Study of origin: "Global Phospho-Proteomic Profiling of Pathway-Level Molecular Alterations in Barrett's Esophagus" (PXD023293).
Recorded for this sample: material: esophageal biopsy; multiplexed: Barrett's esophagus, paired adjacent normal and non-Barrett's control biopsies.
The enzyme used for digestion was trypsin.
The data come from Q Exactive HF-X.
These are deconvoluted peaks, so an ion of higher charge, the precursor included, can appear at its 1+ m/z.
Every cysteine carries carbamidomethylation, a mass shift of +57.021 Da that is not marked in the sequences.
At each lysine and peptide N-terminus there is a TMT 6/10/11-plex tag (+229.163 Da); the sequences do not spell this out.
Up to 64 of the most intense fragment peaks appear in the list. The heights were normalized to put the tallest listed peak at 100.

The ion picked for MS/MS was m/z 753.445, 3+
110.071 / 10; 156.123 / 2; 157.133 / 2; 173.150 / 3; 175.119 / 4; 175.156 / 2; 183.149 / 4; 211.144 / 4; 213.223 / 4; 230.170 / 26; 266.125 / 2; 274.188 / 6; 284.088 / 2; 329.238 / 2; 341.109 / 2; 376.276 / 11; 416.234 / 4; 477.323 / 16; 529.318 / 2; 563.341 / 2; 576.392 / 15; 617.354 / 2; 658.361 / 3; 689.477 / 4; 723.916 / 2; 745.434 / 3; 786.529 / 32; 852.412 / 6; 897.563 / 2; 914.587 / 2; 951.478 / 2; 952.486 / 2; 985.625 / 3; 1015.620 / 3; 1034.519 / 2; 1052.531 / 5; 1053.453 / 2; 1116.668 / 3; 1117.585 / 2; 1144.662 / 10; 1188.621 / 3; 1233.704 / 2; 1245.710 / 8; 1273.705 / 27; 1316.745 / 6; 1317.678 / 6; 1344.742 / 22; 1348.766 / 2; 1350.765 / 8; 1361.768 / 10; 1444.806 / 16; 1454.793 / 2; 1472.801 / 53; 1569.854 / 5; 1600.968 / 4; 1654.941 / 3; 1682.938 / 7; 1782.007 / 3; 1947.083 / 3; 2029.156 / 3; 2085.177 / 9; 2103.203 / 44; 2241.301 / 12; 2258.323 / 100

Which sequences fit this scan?
1) GELEKEEAQPIVTK: confident, 99%

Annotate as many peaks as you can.
internal PI-CO (183.149); internal PI (211.144); tag ion (230.170); y1+ (376.276); b2+ (416.234); y2+ (477.323); b3+ (529.318); y3+ (576.392); b4+ (658.361); y4+ (689.477); y5+ (786.529); y6-NH3+ (897.563); y6+ (914.587); y7+ (985.625); b5+ (1015.620); a6+ (1116.668); b6+ (1144.662); a7+ (1245.710); b7+ (1273.705); a8+ (1316.745); b8+ (1344.742); a9+ (1444.806); b9-H2O+ (1454.793); b9+ (1472.801); b10+ (1569.854); y10+ (1600.968); a11+ (1654.941); b11+ (1682.938); b12+ (1782.007); precursor+ (2258.323)

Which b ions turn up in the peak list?
b2, b3, b4, b5, b6, b7, b8, b9, b10, b11 and b12.